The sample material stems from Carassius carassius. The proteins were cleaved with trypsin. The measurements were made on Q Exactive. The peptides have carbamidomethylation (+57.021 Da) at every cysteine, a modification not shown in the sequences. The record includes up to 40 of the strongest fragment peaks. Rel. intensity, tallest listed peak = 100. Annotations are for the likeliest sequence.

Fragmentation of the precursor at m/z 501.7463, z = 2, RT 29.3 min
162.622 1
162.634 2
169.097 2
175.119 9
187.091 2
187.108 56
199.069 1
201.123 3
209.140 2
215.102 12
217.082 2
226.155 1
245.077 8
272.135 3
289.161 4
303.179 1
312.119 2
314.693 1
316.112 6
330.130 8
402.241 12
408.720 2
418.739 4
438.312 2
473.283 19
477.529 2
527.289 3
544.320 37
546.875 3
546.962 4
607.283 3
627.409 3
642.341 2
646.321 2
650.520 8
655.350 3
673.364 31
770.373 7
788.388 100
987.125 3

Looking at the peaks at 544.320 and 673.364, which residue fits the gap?
The gap amounts to 129.044; the matching residue is glutamate (E) at residue mass 129.043.

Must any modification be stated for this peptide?
Modifications to report: none.

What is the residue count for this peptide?
Length: 9 residues.

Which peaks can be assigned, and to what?
y1 +R (175.12), y2 +N (289.16), y3 +L (402.24), y4 +A (473.28), y5 +A (544.32), y6 +E (673.36), y7 +D (788.39), b2 +DV (215.10), b3 +D (330.13), y2-17 (272.14), y5-17 (527.29), y6-18 (655.35), y7-18 (770.37), b3-18 (312.12), a2 (187.11), DE-28 internal (217.08), DE internal (245.08), DEA internal (316.11)

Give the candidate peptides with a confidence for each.
* DVDEAALNR (99%)

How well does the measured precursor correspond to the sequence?
Compared with the calculated m/z (501.7462), the error amounts to +0.3 ppm.

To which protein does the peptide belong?
Glial fibrillary acidic protein (gfap, P48677, Carassius auratus), residues 108 to 116; it is shared, with other genes numbering 2.

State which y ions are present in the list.
y1, y2, y3, y4, y5, y6 and y7.

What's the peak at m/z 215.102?
The signal at m/z 215.102 corresponds to b2, namely the first 2 residues (DV), charge 1+.